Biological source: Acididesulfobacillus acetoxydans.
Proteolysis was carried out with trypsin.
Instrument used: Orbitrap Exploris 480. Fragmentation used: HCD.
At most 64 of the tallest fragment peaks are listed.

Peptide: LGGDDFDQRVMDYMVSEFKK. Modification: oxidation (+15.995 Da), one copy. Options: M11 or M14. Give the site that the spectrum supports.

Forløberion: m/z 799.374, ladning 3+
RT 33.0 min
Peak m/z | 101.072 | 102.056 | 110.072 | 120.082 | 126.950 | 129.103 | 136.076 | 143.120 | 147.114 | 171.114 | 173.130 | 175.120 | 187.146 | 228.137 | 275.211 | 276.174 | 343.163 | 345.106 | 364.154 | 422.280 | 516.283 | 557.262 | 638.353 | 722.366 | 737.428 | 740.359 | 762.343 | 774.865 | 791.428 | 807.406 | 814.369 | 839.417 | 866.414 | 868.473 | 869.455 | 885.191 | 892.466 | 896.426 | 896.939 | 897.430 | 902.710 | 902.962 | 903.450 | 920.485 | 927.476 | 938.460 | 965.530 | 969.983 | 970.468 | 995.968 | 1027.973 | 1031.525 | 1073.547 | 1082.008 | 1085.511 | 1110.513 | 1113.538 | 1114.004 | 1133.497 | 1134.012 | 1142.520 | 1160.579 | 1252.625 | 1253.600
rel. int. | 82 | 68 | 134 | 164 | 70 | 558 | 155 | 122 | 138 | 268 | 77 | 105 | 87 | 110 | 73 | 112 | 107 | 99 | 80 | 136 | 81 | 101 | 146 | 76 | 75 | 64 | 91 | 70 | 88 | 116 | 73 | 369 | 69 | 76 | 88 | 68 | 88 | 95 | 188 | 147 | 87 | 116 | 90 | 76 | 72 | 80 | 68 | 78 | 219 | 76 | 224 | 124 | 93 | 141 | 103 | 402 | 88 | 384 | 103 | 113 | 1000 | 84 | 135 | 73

There is a fit between y7 at 868.473 and y8 at 1031.525 and M11, and none between y7 at 868.473 and y8 at 1031.525 and M14. The modification is placed on M11, which gives LGGDDFDQRVM[+15.9949]DYMVSEFKK.

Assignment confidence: 98%
Ions assigned: {"Q immonium": 101.072, "E immonium": 102.056, "F immonium": 120.082, "y1-H2O": 129.103, "Y immonium": 136.076, "a2": 143.120, "y1": 147.114, "b2": 171.114, "b3": 228.137, "y2": 275.211, "b4": 343.163, "int(GGDD)": 345.106, "int(SEF)": 364.154, "y3": 422.280, "y5": 638.353, "y6": 737.428, "y7": 868.473, "y14(2+)": 896.426, "y15(2+)": 969.983, "y8": 1031.525, "b10-H2O": 1085.511, "y19-NH3(2+)": 1133.497}